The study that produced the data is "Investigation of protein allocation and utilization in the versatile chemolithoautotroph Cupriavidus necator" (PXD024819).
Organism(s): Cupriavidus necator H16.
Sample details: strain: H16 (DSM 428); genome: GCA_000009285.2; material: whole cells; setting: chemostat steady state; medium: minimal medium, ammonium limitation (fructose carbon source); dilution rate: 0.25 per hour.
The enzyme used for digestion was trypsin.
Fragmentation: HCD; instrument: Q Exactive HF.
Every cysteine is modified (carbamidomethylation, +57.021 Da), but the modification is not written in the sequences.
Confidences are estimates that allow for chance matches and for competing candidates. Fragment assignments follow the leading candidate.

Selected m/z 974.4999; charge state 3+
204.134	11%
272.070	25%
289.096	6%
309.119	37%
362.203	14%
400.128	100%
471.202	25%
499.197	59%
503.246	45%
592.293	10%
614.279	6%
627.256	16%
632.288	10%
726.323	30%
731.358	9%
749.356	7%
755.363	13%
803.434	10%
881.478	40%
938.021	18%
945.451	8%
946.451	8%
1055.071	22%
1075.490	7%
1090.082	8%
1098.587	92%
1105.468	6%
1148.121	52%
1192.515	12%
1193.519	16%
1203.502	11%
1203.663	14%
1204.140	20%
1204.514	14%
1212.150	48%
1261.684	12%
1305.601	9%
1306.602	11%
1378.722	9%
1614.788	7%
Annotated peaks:
y2	204.134
b2	272.070
internal CQ	289.096
y4	362.203
b3	400.128
a4	471.202
b4	499.197
y6	592.293
b5	627.256
b6	726.323
y7	755.363
y15^2	803.434
y17^2	881.478
y18^2	938.021
y20^2	1055.071
y21-17^2	1090.082
y21^2	1098.587
y22^2	1148.121
y23^2	1212.150
y24^2	1261.684
y13	1378.722
First choice: [Gln->pyro-Glu]-QCQVQVSYAIGVARPINVTVYTEGTGK - high
PTMs: cyclisation to pyroglutamate on the N-terminus | Formula: C128H205N35O41S | Calculated monoisotopic mass: 2920.4753 Da | Precursor error: +0.9 ppm | Cleavages seen: 14 of 26 | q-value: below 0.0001 | Neutral mass: 2920.478 Da | Residues the ladder does not order: Q1-C2, Y8-A9, G11-V12, A13-R14, P15-V20, T22-E23, G24-T25, G26-K27